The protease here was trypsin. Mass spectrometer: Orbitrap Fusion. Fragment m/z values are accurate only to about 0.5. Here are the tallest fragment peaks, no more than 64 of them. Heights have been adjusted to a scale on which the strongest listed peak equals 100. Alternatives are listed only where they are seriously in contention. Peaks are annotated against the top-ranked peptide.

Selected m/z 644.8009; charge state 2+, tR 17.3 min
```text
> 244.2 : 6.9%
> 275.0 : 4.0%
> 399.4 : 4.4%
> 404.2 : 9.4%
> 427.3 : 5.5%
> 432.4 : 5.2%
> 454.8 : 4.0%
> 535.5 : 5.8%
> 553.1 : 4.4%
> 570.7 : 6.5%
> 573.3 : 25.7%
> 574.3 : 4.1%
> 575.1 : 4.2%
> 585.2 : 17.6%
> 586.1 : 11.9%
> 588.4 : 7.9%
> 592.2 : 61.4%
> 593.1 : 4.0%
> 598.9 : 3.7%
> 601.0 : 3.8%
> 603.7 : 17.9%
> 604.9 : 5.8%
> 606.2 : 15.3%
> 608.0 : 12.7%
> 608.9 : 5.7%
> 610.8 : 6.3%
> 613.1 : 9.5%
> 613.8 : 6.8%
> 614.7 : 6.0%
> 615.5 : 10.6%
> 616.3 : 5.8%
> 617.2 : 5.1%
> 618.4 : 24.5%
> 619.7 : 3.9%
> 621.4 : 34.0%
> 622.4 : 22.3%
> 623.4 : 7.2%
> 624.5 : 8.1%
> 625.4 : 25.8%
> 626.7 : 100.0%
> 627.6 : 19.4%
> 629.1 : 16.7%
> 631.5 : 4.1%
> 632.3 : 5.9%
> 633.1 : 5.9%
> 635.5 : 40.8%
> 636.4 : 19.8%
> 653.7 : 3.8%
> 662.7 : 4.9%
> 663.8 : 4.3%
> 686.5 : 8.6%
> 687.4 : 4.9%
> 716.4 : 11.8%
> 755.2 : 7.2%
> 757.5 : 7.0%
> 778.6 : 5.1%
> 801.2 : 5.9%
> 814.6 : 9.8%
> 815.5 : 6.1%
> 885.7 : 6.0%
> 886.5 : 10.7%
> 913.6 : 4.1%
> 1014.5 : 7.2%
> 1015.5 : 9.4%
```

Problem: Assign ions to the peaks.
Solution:
y2+ +PK	244.2
y5+ +SQN	573.3
y6+ +I	686.5
y7+ +A	757.5
y8+ +G	814.6
y9+ +A	885.7
b3+ +NC(+57.02)E	404.2
b7+	716.4
b6-H2O+	585.2
p-H2O++	635.5
y5+ isotope	574.3
y6+ isotope	687.4
y8+ isotope	815.5

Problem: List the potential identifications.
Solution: NC(+57.02)EAGAISQNPK
Chance of being right: 99%
Competing matches: none

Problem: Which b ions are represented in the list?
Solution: b3 and b7.

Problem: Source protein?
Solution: (4Fe-4S)-binding protein (B2M23_08025, A0AAC9QTM9), residues 63 to 74.

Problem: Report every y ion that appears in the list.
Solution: y2, y5, y6, y7, y8 and y9.

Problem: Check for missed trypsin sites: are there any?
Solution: No missed sites.